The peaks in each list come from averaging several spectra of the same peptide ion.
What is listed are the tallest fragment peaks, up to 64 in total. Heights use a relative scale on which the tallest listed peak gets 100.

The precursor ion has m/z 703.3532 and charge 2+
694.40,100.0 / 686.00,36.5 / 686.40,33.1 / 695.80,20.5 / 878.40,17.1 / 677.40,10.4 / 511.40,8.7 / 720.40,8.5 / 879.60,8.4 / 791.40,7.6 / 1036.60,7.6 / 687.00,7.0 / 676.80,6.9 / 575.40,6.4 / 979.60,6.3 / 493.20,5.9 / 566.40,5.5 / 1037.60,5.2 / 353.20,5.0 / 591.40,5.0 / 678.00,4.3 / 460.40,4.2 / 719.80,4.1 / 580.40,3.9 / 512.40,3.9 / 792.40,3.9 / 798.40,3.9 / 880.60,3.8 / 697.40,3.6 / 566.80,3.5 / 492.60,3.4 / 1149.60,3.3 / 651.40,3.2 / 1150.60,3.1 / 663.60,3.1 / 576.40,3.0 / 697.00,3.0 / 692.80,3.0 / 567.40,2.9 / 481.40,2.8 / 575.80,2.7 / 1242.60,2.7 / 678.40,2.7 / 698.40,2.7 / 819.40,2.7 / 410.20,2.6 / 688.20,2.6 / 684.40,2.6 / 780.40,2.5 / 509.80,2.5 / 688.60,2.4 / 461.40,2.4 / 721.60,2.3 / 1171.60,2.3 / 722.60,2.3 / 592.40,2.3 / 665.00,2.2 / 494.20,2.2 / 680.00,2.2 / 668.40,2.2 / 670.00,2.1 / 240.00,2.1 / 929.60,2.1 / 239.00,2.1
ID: QQLGTSAEMEIAK
Confidence: 99%
Not ruled out: n/a
Modified residues: none; Backbone bonds with an ion: 8 of 12; Residues the ladder does not order: E10-K13
Identified fragments:
| m/z | ion |
|---|---|
| 240.00 | b2-NH3 |
| 353.20 | b3-NH3 |
| 410.20 | b4-NH3 |
| 460.40 | y4 |
| 511.40 | b5-NH3 |
| 512.40 | b5-NH3 isotope |
| 591.40 | y5 |
| 592.40 | y5 isotope |
| 668.40 | b7-H2O |
| 686.40 | b7 |
| 694.40 | precursor-H2O^2+ |
| 720.40 | y6 |
| 721.60 | y6 isotope |
| 791.40 | y7 |
| 792.40 | y7 isotope |
| 798.40 | b8-NH3 |
| 878.40 | y8 |
| 879.60 | y8 isotope |
| 929.60 | b9-NH3 |
| 979.60 | y9 |
| 1036.60 | y10 |
| 1037.60 | y10 isotope |
| 1149.60 | y11 |
| 1171.60 | b11-NH3 |
| 1242.60 | b12-NH3 |

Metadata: Sample species: Danio rerio. The technique used to fragment the peptides was CID. Expect fragment mass errors of up to 0.5 m/z.